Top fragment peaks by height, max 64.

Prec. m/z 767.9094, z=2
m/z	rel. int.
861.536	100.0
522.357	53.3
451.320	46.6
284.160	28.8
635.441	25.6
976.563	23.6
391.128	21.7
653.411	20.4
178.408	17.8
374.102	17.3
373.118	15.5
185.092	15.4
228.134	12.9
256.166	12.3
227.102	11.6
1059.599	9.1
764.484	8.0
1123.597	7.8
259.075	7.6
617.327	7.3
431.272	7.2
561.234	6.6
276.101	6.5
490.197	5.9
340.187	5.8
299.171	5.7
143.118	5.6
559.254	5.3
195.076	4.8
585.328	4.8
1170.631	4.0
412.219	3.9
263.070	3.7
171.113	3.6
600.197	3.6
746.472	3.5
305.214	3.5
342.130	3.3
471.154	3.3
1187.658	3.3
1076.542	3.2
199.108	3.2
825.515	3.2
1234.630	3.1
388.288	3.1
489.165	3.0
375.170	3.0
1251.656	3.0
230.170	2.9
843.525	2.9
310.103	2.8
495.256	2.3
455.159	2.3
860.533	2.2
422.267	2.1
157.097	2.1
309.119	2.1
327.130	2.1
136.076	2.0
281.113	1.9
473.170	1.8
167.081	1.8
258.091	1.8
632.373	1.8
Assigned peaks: 861.54 [y5], 522.36 [y2], 451.32 [y1], 284.16 [b3], 635.44 [y3], 976.56 [y6], 391.13 [QM[+15.9949]D internal], 185.09 [b2], 228.13 [VQ internal], 256.17 [a3], 227.10 [PE internal], 1059.60 [y7-CH4SO], 764.48 [y4], 1123.60 [y7], 617.33 [y8-H2O²⁺], 431.27 [y5²⁺], 276.10 [QM[+15.9949] internal], 490.20 [VQM[+15.9949]D internal], 340.19 [PEL internal], 299.17 [AVQ internal], 143.12 [AV-CO internal], 559.25 [b5], 412.22 [b4], 263.07 [M[+15.9949]D internal], 171.11 [AV internal], 746.47 [y4-H2O], 305.21 [whole tag], 342.13 [DPE internal], 1187.66 [y8-CH4SO], 199.11 [PE-CO internal], 1234.63 [y8-NH3], 489.17 [M[+15.9949]DPE internal], 375.17 [VQM[+15.9949] internal], 1251.66 [y8], 843.53 [y5-H2O], 495.26 [b5-CH4SO], 422.27 [y5-H2O²⁺], 157.10 [a2], 167.08 [b2-H2O]
Top candidate: [+42.0106]-AAVQM[+15.9949]DPELAK[+304.2071] 0.99
Modifications: acetylation on the N-terminus, oxidation on M5 and a TMTpro tag on K11; Explained intensity: 77%; Backbone bonds with an ion: 9 of 10; Protein: Protein AAR2 homolog (AAR2, Q9Y312); Position in protein: 2-12; Organism: Homo sapiens; Precursor neutral mass: 1533.804 Da

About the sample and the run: This one is from Homo sapiens. Conditions of this sample: strain: HCT116; material: cell lysate; extract: soluble fraction after 48-58 °C heat gradient; multiplexed treatments: water control, O-acetyl-ADP-ribose, ADP-ribose, nicotinamide, NAD, AMP (1 mM each). Peptides were produced with trypsin as the protease. Tandem mass spectra were obtained on Orbitrap Fusion Lumos by means of HCD fragmentation.